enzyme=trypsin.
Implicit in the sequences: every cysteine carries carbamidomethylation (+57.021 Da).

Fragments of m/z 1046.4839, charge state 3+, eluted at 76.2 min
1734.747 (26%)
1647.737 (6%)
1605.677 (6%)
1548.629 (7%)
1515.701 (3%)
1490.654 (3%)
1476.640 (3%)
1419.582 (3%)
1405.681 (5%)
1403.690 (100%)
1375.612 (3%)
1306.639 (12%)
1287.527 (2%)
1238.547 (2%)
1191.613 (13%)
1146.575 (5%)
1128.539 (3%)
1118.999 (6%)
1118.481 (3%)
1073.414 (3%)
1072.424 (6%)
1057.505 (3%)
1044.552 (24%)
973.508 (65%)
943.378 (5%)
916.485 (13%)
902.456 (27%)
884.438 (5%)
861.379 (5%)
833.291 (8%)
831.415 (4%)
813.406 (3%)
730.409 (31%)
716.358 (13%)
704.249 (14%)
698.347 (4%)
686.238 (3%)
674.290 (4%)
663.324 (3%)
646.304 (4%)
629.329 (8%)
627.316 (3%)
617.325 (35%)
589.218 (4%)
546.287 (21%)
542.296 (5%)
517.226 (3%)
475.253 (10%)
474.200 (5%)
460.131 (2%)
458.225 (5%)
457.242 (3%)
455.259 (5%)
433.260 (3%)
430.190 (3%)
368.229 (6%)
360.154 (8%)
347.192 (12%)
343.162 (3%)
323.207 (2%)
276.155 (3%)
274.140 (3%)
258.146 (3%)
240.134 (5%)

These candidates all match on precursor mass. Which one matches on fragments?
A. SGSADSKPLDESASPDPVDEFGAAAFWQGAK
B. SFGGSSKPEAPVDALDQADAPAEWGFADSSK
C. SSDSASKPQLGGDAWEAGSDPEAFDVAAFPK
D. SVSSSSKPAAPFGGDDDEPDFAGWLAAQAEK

D, which is SVSSSSKPAAPFGGDDDEPDFAGWLAAQAEK. Matched b and y ions by option: 1 for A, 0 for B, 2 for C and 20 for D.

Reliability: almost certain, 99%
Peak labels:
276.16 → y2
347.19 → y3
475.25 → y4
546.29 → y5
617.33 → y6
730.41 → y7
916.49 → y8
973.51 → y9
1044.55 → y10
1191.61 → y11
1306.64 → y12
1403.69 → y13
1118.48 → y21^2
274.14 → b3
663.32 → b7
831.42 → b9
902.46 → b10
1146.58 → b12
1490.65 → b16
1734.75 → b18
258.15 → y2-H2O
457.24 → y4-H2O
458.23 → y4-NH3
1515.70 → y14-NH3
343.16 → b4-H2O
430.19 → b5-H2O
517.23 → b6-H2O
646.30 → b7-NH3
813.41 → b9-H2O
884.44 → b10-H2O
240.13 → internal-PAA
360.15 → internal-PDF
368.23 → internal-KPAA
474.20 → internal-PFGGD
674.29 → internal-PDFAGW